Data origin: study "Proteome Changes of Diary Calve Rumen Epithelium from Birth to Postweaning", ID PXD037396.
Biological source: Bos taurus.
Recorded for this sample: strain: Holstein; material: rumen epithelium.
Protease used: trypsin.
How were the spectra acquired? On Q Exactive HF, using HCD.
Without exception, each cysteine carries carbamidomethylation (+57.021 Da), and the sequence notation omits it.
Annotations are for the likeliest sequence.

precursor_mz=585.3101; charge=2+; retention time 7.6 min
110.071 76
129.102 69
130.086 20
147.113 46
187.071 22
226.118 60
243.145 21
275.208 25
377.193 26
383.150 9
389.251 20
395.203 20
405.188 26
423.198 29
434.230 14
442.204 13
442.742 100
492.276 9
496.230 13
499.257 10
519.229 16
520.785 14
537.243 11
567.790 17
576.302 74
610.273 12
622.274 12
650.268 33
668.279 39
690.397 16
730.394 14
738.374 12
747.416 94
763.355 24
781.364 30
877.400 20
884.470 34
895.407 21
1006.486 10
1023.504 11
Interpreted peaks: [(147.113, "y1"), (275.208, "y2"), (389.251, "y3"), (690.397, "y6"), (747.416, "y7"), (884.470, "y8"), (442.742, "y8++"), (492.276, "y9++"), (520.785, "y10++"), (187.071, "b2"), (423.198, "b4"), (537.243, "b6"), (668.279, "b7"), (781.364, "b8"), (895.407, "b9"), (1023.504, "b10"), (129.102, "y1-H2O"), (130.086, "y1-NH3"), (730.394, "y7-NH3"), (434.230, "y8-NH3++"), (405.188, "b4-H2O"), (519.229, "b6-H2O"), (650.268, "b7-H2O"), (763.355, "b8-H2O"), (877.400, "b9-H2O"), (1006.486, "b10-NH3"), (395.203, "a4"), (576.302, "precursor-H2O++"), (243.145, "int. NK"), (383.150, "int. HGGM"), (110.071, "imm(H)")]
Proposed sequence: EGVHGGMINKK - 0.99
Modifications: none
Mass error: +2.9 ppm
Order taken from the database: none